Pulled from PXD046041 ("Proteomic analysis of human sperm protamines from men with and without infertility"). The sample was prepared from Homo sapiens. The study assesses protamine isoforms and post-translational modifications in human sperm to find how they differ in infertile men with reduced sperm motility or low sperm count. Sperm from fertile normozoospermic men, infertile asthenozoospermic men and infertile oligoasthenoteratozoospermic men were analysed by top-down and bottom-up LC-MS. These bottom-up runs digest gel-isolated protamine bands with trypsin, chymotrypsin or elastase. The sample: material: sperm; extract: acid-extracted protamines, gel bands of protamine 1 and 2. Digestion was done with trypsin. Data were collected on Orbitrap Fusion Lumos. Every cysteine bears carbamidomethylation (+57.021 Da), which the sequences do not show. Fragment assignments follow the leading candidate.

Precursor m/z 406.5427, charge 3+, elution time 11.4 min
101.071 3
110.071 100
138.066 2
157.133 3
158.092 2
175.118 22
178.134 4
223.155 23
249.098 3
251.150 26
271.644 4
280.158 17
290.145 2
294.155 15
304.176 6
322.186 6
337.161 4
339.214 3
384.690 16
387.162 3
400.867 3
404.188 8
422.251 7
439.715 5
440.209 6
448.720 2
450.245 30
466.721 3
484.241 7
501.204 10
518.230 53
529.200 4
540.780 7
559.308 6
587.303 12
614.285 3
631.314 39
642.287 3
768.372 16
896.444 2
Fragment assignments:
  175.118 y1 +R
  290.145 y2 +D
  404.188 y3 +N
  518.230 y4 +N
  631.314 y5 +L
  768.372 y6 +H
  384.690 y6^2+
  448.720 y7^2+ +Q
  484.241 y8^2+ +A
  540.780 y9^2+ +L
  251.150 b2 +HL
  322.186 b3 +A
  450.245 b4 +Q
  587.303 b5 +H
  294.155 b5^2+
  158.092 y1-17
  387.162 y3-17
  501.204 y4-17
  614.285 y5-17
  439.715 y7-18^2+
  440.209 y7-17^2+
  304.176 b3-18
  223.155 a2
  422.251 a4
  559.308 a5
  400.867 p-17^3+
  337.161 internal AQH
  101.071 Q immonium
  110.071 H immonium
Plausible peptides:
1. HLAQHLNNDR: confident, 99%
Mods: none; Elemental formula: C50H80N20O16; Intensity explained: 90%; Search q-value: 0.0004; Taxon: Homo sapiens